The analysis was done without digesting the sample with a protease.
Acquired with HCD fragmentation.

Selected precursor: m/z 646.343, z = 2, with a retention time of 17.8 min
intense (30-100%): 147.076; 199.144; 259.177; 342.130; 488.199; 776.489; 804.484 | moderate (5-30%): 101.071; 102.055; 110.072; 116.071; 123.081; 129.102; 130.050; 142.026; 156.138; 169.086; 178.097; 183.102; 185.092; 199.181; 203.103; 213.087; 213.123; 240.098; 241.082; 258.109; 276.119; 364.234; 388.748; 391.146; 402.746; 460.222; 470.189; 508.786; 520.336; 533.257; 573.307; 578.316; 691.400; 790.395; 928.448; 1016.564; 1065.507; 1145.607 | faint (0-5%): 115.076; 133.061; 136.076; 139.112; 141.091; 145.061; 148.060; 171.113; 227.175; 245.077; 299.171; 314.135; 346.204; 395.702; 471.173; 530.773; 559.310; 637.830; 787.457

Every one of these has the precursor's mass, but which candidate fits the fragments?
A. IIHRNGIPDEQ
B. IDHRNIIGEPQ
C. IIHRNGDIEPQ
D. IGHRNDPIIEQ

Choice A, IIHRNGIPDEQ. Matching the b and y ions to the spectrum gives 18 for A, 3 for B, 11 for C and 10 for D.

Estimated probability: 99%
Fragment matches:
101.071 immonium Q
102.055 immonium E
110.072 immonium H
130.050 y1-NH3
147.076 y1
171.113 internal GI
185.092 internal PD-CO
199.181 a2
213.087 internal PD
227.175 b2
245.077 internal DE
258.109 y2-H2O
276.119 y2
342.130 internal PDE
346.204 b6^2
364.234 b3
391.146 y3
402.746 b7^2
470.189 y4-H2O
471.173 y4-NH3
488.199 y4
508.786 b9^2
520.336 b4
533.257 y9^2
573.307 b10^2
637.830 precursor-NH3^2
691.400 b6
776.489 a7
787.457 b7-NH3
804.484 b7
928.448 y8
1016.564 b9
1065.507 y9
1145.607 b10